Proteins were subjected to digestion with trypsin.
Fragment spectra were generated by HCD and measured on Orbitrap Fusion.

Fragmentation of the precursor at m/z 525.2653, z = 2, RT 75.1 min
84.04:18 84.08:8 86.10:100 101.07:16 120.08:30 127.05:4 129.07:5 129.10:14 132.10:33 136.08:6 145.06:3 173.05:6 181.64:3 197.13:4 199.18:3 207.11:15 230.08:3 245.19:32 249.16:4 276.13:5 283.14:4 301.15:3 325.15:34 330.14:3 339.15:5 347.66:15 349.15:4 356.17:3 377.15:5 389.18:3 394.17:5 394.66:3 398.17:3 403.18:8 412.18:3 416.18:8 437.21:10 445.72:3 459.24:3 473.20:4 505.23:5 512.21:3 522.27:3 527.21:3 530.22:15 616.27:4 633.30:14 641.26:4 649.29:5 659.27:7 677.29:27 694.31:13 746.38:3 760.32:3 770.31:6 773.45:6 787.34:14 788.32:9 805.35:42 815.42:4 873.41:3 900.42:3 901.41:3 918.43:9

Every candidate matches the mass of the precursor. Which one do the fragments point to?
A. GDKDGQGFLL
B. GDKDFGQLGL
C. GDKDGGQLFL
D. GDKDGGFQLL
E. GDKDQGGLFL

(D)

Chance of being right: 99%
Ion assignments:
* 86.10 = immonium L/I
* 805.35 = b8
* 132.10 = y1
* 245.19 = y2
* 120.08 = immonium F
* 677.29 = b7
* 84.04 = immonium Q-17
* 101.07 = immonium Q
* 530.22 = b6
* 787.34 = b8-18
* 788.32 = b8-17
* 918.43 = b9
* 416.18 = b4
* 84.08 = immonium K-17
* 403.18 = b8(2+)
* 659.27 = b7-18
* 173.05 = b2
* 377.15 = DGGF internal
* 276.13 = FQ internal
* 339.15 = b7(2+)
* 394.17 = b8-18(2+)
* 649.29 = a7
* 283.14 = b3-18
* 473.20 = b5
* 398.17 = b4-18
* 512.21 = b6-18
* 301.15 = b3
* 901.41 = b9-17
* 900.42 = b9-18
* 394.66 = b8-17(2+)
* 145.06 = a2
* 330.14 = b7-18(2+)
* 230.08 = DGG internal